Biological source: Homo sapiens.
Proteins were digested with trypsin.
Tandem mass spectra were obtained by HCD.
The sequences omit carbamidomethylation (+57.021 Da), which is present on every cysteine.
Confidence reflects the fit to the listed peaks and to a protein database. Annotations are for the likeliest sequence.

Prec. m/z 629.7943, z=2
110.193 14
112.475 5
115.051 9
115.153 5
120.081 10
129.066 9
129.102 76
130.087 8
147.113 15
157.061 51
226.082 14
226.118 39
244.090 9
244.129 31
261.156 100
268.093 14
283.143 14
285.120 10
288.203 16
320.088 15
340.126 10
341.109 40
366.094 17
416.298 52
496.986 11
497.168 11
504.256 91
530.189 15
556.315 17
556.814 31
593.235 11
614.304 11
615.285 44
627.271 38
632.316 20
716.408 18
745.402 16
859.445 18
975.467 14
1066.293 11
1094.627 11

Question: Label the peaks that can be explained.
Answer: 147.11: y1 +K, 261.16: y2 +N, 504.26: y4 +GW, 632.32: y5 +Q, 745.40: y6 +L, 859.45: y7 +N, 157.06: b1 +(+42.01)-N, 285.12: b2 +Q, 627.27: b5 +DNL, 129.10: y1-H2O, 130.09: y1-NH3, 244.13: y2-NH3, 615.29: y5-NH3, 268.09: b2-NH3, 497.17: b4-NH3, 129.07: a1

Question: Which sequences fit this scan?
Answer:
* (+42.01)-NQDNLQGWNK | 99%

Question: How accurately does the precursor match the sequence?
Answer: Theoretical m/z = 629.7942, thus error = +0.2 ppm.

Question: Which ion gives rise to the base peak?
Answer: The ion y2 gives the peak at m/z 261.156; it corresponds to the last 2 residues (NK), charge 1+.

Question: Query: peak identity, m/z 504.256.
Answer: m/z 504.256 is identified as y4, representing the last 4 residues (GWNK), charge 1+.

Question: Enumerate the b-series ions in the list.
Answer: b1, b2 and b5.